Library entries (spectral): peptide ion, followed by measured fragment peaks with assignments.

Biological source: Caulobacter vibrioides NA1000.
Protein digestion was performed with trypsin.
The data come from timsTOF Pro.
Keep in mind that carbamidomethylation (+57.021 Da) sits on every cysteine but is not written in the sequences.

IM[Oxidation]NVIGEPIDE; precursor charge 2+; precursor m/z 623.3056
<263.09, 7> y2;
<326.17, 16>;
<327.20, 5> int(NVI);
<361.15, 9> int(M[Oxidation]NV);
<375.17, 8> b3;
<446.24, 22>;
<449.20, 22>;
<455.21, 6> y4-H2O;
<473.23, 100> y4;
<476.24, 7>;
<488.24, 4>;
<493.19, 5>;
<512.24, 6>;
<531.25, 5>;
<542.30, 8>;
<545.30, 8>;
<559.32, 5>;
<587.32, 21> b5;
<601.29, 4>;
<602.28, 5> y5;
<627.31, 9> b6-NH3;
<643.28, 9>;
<644.34, 6> b6;
<659.30, 16> y6;
<674.32, 5>;
<709.39, 4> b7-CH4SO;
<714.39, 5>;
<728.36, 5>;
<740.37, 20>;
<745.39, 10> a7;
<756.36, 20> b7-NH3;
<764.37, 5>;
<770.32, 5>;
<773.38, 41> b7;
<870.44, 6> b8;
<971.37, 5>;
<983.51, 6> b9;
<987.38, 6>;
<1200.47, 9>;
<1246.53, 9>
Estimated probability: 99%

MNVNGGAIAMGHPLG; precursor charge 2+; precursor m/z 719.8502
<231.07, 19>;
<246.09, 87> b2;
<300.13, 20>;
<338.14, 15>;
<345.15, 26> b3;
<416.18, 13>;
<423.24, 18> y4;
<480.25, 28> y5;
<482.23, 16>;
<505.23, 15>;
<516.22, 14> b5;
<531.75, 17>;
<539.60, 18>;
<583.23, 14>;
<607.30, 18>;
<611.30, 41> y6;
<612.35, 29>;
<618.29, 14>;
<627.25, 13> b7-NH3;
<636.32, 17>;
<645.78, 14>;
<660.32, 19>;
<682.33, 100> y7;
<683.87, 14>;
<697.37, 14>;
<702.38, 18>;
<723.32, 27>;
<741.34, 14>;
<762.41, 13>;
<795.42, 45> y8;
<798.42, 14>;
<810.40, 14> b9-H2O;
<918.53, 15>;
<923.46, 20> y10;
<980.50, 19> y11;
<982.50, 21>;
<989.48, 23>;
<1094.55, 33> y12;
<1095.58, 13>;
<1421.67, 62>
Estimated probability: 99%